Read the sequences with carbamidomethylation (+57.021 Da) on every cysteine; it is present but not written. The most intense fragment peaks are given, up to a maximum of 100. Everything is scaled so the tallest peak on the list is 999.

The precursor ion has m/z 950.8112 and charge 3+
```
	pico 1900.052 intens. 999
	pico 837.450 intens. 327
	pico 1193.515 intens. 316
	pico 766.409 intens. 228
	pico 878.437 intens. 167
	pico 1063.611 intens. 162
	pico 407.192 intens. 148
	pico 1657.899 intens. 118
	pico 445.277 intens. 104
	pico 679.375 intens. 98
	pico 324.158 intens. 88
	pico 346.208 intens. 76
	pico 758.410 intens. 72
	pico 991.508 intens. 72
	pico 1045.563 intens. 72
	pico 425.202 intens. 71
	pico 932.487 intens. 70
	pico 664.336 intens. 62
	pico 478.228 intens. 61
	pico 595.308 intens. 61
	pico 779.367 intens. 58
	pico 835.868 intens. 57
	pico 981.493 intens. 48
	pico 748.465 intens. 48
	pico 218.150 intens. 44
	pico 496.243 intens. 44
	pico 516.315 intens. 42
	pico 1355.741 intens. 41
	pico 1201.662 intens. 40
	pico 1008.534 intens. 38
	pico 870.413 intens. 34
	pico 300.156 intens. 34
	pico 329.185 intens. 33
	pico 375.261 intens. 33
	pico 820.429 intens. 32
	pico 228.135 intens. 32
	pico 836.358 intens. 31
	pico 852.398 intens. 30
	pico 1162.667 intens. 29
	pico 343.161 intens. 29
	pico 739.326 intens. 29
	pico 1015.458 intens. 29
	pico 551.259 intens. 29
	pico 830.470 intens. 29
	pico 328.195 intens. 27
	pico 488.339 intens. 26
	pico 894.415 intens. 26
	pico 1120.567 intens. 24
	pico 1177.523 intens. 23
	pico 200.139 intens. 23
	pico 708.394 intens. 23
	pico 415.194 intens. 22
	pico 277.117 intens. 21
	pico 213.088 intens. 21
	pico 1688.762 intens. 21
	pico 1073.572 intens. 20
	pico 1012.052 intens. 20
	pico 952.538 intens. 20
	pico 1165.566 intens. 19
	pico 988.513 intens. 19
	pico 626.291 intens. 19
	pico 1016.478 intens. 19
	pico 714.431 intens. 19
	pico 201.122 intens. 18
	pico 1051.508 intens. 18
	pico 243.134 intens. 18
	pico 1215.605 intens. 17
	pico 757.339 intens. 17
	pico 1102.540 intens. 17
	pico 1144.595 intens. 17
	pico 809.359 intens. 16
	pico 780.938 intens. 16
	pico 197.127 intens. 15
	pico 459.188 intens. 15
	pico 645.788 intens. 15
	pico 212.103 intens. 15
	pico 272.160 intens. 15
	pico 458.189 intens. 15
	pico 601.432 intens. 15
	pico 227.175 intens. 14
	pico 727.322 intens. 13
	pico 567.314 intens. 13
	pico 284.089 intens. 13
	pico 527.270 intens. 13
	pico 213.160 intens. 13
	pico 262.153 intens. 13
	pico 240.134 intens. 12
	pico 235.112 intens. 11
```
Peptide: EGILNDDIYCPPETAVLLASYAVQAK
Probability correct: 0.99
Modified residues: only the fixed ones
Elemental formula: C127H200N30O42S
Theoretical neutral mass: 2849.4157 Da
Share of listed intensity explained: 43%
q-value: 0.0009
Source protein: Moesin a (msna, Q66I42)
Species: Danio rerio
Precursor neutral mass: 2849.412 Da
Stretches of unproven order: E1-I3, L4-D7, Y9-C10, P12-A15, A25-K26
Fragment assignments:
837.45 y8
1193.52 b10
766.41 y7
1063.61 y10
1657.90 y16
445.28 y4
679.38 y6
324.16 internal PPE
346.21 y3
425.20 internal PPET
595.31 internal PPETAV
218.15 y2
496.24 internal PPETA
516.32 y5
870.41 b8
300.16 b3
329.19 y3-NH3
820.43 y8-NH3
852.40 b8-H2O
1162.67 y11
343.16 internal LND
739.33 b7-H2O
1015.46 b9-H2O
200.14 y2-H2O
1688.76 b15
201.12 y2-NH3
757.34 b7
780.94 y15(2+)
272.16 a3
458.19 internal LNDD

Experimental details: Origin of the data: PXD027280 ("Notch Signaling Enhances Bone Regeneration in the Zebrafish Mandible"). The sample was sourced from Danio rerio. Sample details: material: regenerating mandible tissue. Digested with trypsin. MS instrument: Q Exactive HF. Charge deconvolution was applied to those fragments whose charge was readable.